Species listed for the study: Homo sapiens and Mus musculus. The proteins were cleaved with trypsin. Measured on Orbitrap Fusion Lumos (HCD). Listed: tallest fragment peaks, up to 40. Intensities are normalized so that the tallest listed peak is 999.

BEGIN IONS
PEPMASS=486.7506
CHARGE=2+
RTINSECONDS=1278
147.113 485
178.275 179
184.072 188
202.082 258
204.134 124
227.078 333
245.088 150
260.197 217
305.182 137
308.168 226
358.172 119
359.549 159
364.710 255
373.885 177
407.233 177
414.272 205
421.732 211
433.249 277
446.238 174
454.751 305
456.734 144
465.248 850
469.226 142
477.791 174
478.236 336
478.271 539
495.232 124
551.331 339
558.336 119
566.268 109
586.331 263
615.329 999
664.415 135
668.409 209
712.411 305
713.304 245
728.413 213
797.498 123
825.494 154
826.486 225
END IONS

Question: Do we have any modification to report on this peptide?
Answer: Yes, this peptide has carbamylation on the N-terminus and oxidation on M6.

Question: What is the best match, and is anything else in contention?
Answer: [Carbamyl]-SNLHAM[Oxidation]IK (prob. 0.90)

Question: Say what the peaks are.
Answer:
- y1, 147.113
- b2-H2O, 227.078
- b2, 245.088
- y2, 260.197
- y5^2, 308.168
- b3, 358.172
- y6^2, 364.710
- y3, 407.233
- y4-CH4SO, 414.272
- y7^2, 421.732
- prec-CH4SO^2, 454.751
- int. LHAM[Oxidation], 469.226
- prec-NH3^2, 478.236
- y4, 478.271
- b4, 495.232
- y5-CH4SO, 551.331
- b5, 566.268
- y5, 615.329
- y6-CH4SO, 664.415
- b6, 713.304
- y6, 728.413

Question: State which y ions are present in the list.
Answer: y1, y2, y3, y4, y5, y6 and y7.